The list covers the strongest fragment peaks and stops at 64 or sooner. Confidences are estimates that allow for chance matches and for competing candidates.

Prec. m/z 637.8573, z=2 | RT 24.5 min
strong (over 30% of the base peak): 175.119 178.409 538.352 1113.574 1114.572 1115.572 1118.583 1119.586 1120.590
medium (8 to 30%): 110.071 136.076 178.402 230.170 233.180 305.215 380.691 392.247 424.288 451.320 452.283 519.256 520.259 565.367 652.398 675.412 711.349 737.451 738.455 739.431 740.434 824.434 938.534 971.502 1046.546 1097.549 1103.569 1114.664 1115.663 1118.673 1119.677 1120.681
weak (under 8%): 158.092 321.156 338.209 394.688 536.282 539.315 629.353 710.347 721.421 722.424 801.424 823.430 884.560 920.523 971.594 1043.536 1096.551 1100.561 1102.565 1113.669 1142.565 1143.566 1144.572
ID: [TMTpro]-FLSSPTYR
Certainty: very likely
Calculated monoisotopic mass: 1273.6991 Da | Mass error: +0.7 ppm | Matched intensity: 14% | Backbone bonds with an ion: 5 of 7 | Protein: Regulator of G-protein signaling 19 (RGS19, P49795) | Position in protein: 196-203 | Measured neutral mass: 1273.700 Da | Order not fixed by the main ion series: P5-Y7
Assignments: 136.08 (immonium Y), 158.09 (y1-NH3), 175.12 (y1), 305.22 (tag ion), 321.16 (y2-NH3), 424.29 (a1), 452.28 (b1), 519.26 (y4-NH3), 536.28 (y4), 565.37 (b2), 652.40 (b3), 710.35 (y6), 721.42 (b4-H2O), 739.43 (b4), 823.43 (y7)

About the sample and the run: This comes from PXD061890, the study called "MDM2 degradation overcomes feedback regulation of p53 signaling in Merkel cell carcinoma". Material from Homo sapiens was analysed. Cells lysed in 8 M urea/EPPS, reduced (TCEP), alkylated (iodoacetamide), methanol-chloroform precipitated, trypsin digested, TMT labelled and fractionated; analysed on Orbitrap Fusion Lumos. Proteolysis: trypsin. Instrument used: Orbitrap Fusion Lumos. Fragmentation used: HCD.